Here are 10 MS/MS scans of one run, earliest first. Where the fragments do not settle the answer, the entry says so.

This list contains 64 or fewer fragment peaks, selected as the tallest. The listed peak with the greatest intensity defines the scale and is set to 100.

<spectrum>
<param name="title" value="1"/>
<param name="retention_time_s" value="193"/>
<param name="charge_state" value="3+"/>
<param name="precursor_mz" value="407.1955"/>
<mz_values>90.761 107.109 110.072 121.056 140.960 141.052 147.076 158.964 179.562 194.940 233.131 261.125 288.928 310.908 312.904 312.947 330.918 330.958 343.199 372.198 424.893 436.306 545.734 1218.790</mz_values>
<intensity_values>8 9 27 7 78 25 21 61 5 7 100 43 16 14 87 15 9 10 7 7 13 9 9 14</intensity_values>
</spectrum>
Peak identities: no assignments
Interpretation: no confident match

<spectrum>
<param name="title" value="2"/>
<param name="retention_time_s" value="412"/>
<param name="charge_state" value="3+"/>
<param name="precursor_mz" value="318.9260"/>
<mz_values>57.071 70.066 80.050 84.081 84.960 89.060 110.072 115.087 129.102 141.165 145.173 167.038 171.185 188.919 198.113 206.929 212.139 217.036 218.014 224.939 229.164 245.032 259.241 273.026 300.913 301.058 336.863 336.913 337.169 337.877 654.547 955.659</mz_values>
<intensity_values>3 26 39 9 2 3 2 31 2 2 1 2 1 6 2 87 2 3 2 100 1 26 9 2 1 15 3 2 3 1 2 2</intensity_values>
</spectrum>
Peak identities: no assignments
Interpretation: unknown

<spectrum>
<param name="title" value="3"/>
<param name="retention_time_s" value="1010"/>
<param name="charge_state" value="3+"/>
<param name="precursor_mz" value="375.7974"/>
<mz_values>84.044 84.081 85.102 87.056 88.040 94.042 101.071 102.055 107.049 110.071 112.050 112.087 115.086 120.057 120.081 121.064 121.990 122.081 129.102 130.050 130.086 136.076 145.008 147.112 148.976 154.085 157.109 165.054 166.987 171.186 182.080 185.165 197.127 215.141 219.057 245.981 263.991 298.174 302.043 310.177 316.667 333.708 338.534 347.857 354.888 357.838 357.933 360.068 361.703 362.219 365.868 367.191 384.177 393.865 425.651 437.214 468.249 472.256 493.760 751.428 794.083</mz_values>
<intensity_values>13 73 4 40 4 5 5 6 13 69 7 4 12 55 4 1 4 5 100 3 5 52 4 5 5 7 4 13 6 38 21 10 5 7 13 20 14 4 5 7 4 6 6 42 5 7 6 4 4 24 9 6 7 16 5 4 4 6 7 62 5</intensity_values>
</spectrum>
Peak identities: no assignments
Interpretation: no reliable match

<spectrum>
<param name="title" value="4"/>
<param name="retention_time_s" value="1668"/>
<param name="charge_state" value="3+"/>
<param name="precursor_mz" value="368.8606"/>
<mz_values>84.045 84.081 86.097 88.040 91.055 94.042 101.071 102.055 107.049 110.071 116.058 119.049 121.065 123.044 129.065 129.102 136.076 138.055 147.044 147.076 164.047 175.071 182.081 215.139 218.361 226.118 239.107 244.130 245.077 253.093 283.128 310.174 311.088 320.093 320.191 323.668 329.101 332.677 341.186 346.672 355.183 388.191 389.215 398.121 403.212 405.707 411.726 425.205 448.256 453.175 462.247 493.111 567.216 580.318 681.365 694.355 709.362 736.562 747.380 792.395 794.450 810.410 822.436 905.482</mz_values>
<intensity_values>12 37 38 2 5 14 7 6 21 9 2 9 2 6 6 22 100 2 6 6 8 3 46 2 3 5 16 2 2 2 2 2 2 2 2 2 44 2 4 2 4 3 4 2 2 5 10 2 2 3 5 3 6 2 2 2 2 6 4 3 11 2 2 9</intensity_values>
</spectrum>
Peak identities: {"imm E-H2O": 84.045, "imm K-NH3": 84.081, "imm L/I": 86.097, "imm D": 88.040, "imm E": 102.055, "imm H": 110.071, "imm Y": 136.076, "y1+": 182.081, "internal-LT": 215.139, "internal-DE": 245.077, "internal-HD": 253.093, "y2+": 283.128, "b6-NH3++": 346.672, "b6++": 355.183, "b7-NH3++": 403.212, "b7++": 411.726, "b8++": 462.247, "b5+": 580.318, "a6+": 681.365, "b6+": 709.362, "a7+": 794.450, "b7+": 822.436, "b8-H2O+": 905.482}
Interpretation: KAKHDELTY, 0.75

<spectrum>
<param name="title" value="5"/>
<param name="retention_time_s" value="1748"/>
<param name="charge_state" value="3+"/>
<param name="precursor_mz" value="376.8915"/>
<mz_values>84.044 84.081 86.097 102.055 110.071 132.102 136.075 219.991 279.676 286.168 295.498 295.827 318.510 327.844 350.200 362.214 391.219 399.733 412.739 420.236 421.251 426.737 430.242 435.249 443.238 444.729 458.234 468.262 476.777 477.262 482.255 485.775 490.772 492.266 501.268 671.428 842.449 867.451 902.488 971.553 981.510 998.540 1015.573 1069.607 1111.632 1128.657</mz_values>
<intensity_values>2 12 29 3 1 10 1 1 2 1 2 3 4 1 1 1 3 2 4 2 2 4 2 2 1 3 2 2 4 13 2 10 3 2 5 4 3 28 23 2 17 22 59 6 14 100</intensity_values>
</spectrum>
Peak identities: no assignments
Interpretation: unknown

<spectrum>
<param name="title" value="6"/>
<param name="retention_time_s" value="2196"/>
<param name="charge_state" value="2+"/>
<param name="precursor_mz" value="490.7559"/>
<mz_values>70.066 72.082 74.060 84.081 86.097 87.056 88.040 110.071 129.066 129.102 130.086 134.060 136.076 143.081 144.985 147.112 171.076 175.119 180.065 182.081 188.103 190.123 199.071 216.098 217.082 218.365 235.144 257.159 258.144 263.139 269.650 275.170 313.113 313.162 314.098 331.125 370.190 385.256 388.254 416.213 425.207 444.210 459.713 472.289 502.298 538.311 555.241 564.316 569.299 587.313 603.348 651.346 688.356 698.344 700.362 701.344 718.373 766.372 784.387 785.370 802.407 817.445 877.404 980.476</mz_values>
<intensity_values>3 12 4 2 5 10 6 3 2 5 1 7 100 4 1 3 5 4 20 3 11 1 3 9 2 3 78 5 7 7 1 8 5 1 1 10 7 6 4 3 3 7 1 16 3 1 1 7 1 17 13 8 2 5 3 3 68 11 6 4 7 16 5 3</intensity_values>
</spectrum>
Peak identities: {"imm V": 72.082, "imm T": 74.060, "imm K-NH3": 84.081, "imm L/I": 86.097, "imm N": 87.056, "imm D": 88.040, "y1-H2O+": 129.102, "y1-NH3+": 130.086, "imm Y": 136.076, "y1+": 147.112, "internal-TN-CO": 188.103, "internal-DT-H2O": 199.071, "internal-TN": 216.098, "internal-DT": 217.082, "a2+": 235.144, "y2-H2O+": 257.159, "y2-NH3+": 258.144, "b2+": 263.139, "y2+": 275.170, "internal-DTN-H2O": 313.113, "internal-DTN": 331.125, "y3+": 388.254, "internal-DTNL": 444.210, "y4+": 502.298, "y5+": 603.348, "y6-H2O+": 700.362, "y6-NH3+": 701.344, "y6+": 718.373, "y7+": 817.445}
Interpretation: YVDTNLQK, 0.99

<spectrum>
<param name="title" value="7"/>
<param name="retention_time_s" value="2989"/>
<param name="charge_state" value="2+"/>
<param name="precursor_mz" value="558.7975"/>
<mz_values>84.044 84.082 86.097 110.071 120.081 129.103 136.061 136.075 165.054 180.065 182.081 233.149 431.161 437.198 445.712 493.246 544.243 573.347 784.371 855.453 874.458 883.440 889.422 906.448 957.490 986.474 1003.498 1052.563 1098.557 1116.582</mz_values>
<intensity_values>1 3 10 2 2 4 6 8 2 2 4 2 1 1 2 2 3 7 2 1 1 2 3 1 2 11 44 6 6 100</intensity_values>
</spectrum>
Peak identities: no assignments
Interpretation: unassigned

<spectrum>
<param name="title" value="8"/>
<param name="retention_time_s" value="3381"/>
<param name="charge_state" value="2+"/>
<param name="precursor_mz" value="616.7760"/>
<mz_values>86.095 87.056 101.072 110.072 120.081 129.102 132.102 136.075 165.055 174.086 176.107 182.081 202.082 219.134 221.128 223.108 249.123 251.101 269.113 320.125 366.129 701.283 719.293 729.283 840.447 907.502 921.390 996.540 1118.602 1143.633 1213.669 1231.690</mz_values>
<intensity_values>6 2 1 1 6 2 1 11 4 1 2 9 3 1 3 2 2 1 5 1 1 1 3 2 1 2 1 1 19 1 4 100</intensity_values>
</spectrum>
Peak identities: no assignments
Interpretation: no reliable match

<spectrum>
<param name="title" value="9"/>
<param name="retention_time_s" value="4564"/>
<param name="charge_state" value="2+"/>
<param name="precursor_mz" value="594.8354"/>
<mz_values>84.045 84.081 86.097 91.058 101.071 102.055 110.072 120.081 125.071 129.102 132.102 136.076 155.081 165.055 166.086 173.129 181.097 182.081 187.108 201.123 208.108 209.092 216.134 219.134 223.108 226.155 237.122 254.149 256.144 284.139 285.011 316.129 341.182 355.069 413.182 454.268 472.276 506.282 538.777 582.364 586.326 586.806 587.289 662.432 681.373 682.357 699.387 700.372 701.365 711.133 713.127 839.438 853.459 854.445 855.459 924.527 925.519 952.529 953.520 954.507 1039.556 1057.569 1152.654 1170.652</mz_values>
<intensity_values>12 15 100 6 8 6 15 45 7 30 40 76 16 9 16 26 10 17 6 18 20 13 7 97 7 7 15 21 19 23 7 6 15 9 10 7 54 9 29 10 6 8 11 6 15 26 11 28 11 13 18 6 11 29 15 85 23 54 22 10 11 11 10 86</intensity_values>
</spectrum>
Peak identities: {"imm Q-NH3": 84.045, "imm K-NH3": 84.081, "imm L/I": 86.097, "a1+": 101.071, "y1+": 132.102, "imm Y": 136.076, "internal-PG": 155.081, "internal-VS": 187.108, "y2-H2O+": 201.123, "b2-H2O+": 208.108, "b2-NH3+": 209.092, "internal-SK": 216.134, "y2+": 219.134, "internal-PGV": 254.149, "internal-PGVS": 341.182, "y5-H2O+": 454.268, "y5+": 472.276, "precursor-NH3++": 586.326, "b5-NH3+": 587.289, "b6-H2O+": 699.387, "b6-NH3+": 700.372, "b8-H2O+": 853.459, "b8-NH3+": 854.445, "b9-H2O+": 952.529, "b9-NH3+": 953.520, "b10-H2O+": 1039.556, "b10+": 1057.569}
Interpretation: QPYSKLPGVSL, 0.90

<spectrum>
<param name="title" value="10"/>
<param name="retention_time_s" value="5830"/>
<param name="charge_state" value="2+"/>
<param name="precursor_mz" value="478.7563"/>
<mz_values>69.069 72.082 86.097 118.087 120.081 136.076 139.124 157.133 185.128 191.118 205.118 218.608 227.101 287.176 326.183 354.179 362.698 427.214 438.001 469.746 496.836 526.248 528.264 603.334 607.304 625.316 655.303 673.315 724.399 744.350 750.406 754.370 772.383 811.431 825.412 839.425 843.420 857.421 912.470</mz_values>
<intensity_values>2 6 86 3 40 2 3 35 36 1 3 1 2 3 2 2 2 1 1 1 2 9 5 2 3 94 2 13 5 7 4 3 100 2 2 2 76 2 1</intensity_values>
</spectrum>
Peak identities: {"imm V": 72.082, "imm L/I": 86.097, "y1+": 118.087, "imm F": 120.081, "a2+": 157.133, "b2+": 185.128, "y2+": 205.118, "precursor-H2O++": 469.746, "y6-H2O+": 607.304, "y6+": 625.316, "y7-H2O+": 754.370, "y7+": 772.383, "a8+": 811.431, "y8-H2O+": 825.412, "b8+": 839.425, "y8+": 843.420}
Interpretation: IAFFTTASV, 0.75; ALVFSSYAV, 0.05

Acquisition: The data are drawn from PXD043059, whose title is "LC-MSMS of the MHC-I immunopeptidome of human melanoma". Material from Homo sapiens was analysed. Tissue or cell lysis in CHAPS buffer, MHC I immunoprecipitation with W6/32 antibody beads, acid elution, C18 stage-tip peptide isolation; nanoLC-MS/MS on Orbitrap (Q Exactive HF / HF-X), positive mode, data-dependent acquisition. Recorded for this sample: extract: MHC class I immunoprecipitated peptides. Data were acquired on peptides that had not been treated with a protease.